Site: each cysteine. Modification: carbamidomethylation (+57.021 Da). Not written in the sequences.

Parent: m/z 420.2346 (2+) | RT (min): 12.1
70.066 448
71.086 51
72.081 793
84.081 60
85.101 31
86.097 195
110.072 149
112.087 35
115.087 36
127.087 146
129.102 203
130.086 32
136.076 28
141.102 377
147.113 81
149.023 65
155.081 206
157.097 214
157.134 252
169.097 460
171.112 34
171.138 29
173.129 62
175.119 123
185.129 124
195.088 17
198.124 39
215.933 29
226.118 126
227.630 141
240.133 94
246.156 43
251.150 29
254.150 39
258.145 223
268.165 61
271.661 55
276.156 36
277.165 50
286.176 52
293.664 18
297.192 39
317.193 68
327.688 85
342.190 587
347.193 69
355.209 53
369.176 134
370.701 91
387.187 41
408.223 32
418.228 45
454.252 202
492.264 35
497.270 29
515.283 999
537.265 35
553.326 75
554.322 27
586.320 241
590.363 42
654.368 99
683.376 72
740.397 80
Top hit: VGPAPAAEK
Estimated probability: 0.99
Modifications: none | Chemical formula: C37H62N10O12 | Matched intensity: 71%
Fragment ions: 70.066 imm(P), 72.081 imm(V), 84.081 imm(K-NH3), 127.087 int GP-CO, 129.102 a2, 130.086 y1-NH3, 141.102 int PA-CO, 147.113 y1, 155.081 int GP, 157.097 b2, 169.097 int PA, 226.118 int GPA, 240.133 int APA, 254.150 b3, 258.145 y5^2, 276.156 y2, 293.664 y6^2, 342.190 y7^2, 347.193 y3, 369.176 int PAAE, 370.701 y8^2, 408.223 int PAPAA, 418.228 y4, 497.270 y5-H2O, 515.283 y5, 537.265 int PAPAAE, 586.320 y6, 683.376 y7, 740.397 y8

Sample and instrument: organism=Frankia alni ACN14a. Proteins briefly run into SDS-PAGE, excised as a single band, trypsin-digested; peptides analysed by nanoLC-MS/MS on a Q Exactive HF. Recorded for this sample: strain: ACN14a. Digest: trypsin.